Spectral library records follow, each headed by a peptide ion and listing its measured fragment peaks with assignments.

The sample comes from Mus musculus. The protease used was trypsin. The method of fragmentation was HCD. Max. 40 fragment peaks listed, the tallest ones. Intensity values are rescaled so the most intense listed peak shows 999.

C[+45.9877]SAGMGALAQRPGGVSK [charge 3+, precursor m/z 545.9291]
#1 86.097	999 = immonium L/I
#2 570.828	938 = y12++
#3 84.081	804 = immonium K-NH3
#4 129.102	697 = y1-H2O+
#5 664.858	617 = y14++
#6 209.041	610 = a2+
#7 208.044	582
#8 122.009	538 = a1+
#9 219.025	508 = b2-H2O+
#10 899.504	508 = y9+
#11 147.113	437 = y1+
#12 110.071	412
#13 120.081	387
#14 104.053	367 = immonium M
#15 237.036	366 = b2+
#16 700.371	362 = y15++
#17 234.144	342 = y2+
#18 636.347	335 = y13++
#19 175.118	267
#20 1012.588	264 = y10+
#21 136.075	249
#22 506.798	244 = y10++
#23 303.292	239
#24 290.062	220 = b3-H2O+
#25 130.086	217 = y1-NH3+
#26 828.469	213 = y8+
#27 84.045	205 = immonium Q-NH3
#28 544.309	205 = y6+
#29 159.076	191 = internal-SA
#30 161.038	182
#31 241.118	182
#32 129.066	169 = internal-AG
#33 542.317	168 = y11++
#34 164.019	164
#35 450.254	156 = y9++
#36 101.071	156 = immonium Q
#37 102.055	147
#38 113.071	138
#39 242.149	138 = internal-GAL
#40 743.894	138 = y16++
ID confidence: confident, 99%